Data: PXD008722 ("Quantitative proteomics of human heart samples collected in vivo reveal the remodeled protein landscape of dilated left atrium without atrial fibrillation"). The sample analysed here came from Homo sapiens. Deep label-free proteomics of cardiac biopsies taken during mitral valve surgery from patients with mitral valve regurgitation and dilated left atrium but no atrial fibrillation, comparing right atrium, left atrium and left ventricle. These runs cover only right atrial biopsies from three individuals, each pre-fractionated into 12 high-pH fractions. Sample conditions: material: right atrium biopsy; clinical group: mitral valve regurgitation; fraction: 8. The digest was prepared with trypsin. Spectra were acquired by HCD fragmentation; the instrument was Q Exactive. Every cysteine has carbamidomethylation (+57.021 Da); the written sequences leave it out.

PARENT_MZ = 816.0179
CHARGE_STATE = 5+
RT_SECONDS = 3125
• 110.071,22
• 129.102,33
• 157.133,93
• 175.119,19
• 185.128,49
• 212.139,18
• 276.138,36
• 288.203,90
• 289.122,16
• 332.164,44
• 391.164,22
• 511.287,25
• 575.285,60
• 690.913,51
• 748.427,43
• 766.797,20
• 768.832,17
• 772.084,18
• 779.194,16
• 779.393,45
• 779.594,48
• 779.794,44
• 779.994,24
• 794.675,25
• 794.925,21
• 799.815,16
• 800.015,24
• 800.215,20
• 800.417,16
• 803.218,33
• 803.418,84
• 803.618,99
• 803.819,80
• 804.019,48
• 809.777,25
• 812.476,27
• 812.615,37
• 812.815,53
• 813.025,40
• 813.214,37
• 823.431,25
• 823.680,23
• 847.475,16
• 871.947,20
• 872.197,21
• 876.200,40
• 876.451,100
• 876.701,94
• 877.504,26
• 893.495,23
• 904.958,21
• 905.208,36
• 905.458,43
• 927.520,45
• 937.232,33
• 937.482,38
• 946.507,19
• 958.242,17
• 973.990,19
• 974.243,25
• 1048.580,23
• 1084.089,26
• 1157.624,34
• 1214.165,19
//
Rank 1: AIM(ox)KDPDDHTVCHLLFANQTEKDILLRPELEELR
Confidence: 90%
Calculated monoisotopic mass: 4075.0507 Da; Precursor mass error: +0.6 ppm; Matched intensity: 57%; Bonds covered: 15 of 33; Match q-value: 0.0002; Protein match: NADH-cytochrome b5 reductase 3 (CYB5R3, P00387); Protein positions: 193-226
Peaks accounted for: 803.618 = precursor-CH4SO^5 iso2, 157.133 = a(2)+, 288.203 = y(2)+, 803.418 = precursor-CH4SO^5 iso1, 803.819 = precursor-CH4SO^5 iso3, 575.285 = b(5)+, 812.815 = precursor-NH3^5 iso1, 690.913 = y(11)++, 185.128 = b(2)+, 779.594 = y(32)^5 iso2, 927.520 = y(15)++, 779.393 = y(32)^5 iso1, 779.794 = y(32)^5 iso3, 332.164 = b(3)+, 748.427 = y(12)++, 812.615 = precursor-NH3^5, 1157.624 = y(19)++, 803.218 = precursor-CH4SO^5, 812.476 = y(13)++, 1084.089 = y(18)++, 809.777 = y(20)+++, 511.287 = b(5)-CH4SO+, 1048.580 = y(17)++, 110.071 = imm(H), 391.164 = internal M(ox)KD, 946.507 = y(23)+++, 1214.165 = y(20)++, 175.119 = y(1)+, 772.084 = y(19)+++, 768.832 = b(13)++, 779.194 = y(32)^5, 847.475 = y(21)+++